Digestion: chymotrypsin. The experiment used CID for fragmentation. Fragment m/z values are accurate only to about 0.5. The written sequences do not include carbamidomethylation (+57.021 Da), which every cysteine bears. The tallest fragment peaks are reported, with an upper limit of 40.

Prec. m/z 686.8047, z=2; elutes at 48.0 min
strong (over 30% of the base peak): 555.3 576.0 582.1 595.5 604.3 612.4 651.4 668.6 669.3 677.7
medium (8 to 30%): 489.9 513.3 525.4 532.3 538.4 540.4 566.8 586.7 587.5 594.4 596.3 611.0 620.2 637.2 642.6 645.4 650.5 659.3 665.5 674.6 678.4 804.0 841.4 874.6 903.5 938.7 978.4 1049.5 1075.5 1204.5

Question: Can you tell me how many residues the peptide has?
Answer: 13 residues long.

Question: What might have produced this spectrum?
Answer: APEGDEEIHATGF - 99%

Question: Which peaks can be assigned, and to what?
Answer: b9²⁺ at 489.9; b10²⁺ at 525.4; y5 at 532.3; y10²⁺ at 538.4; b11²⁺ at 576.0; b12²⁺ at 604.3; y6 at 645.4; y12²⁺ at 651.4; precursor-H2O²⁺ at 677.7; b8 at 841.4; y8 at 903.5; b9 at 978.4; b10 at 1049.5; y10 at 1075.5; y11 at 1204.5

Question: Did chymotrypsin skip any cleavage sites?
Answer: None present.

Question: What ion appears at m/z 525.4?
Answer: m/z 525.4: b10²⁺, the first 10 residues (APEGDEEIHA), charge 2+.

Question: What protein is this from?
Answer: Puromycin-sensitive aminopeptidase-like protein (NPEPPSL1, A6NEC2), residues 108 to 120 (not unique: other genes encoding it, 1).

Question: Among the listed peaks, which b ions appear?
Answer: b8, b9, b10, b11 and b12.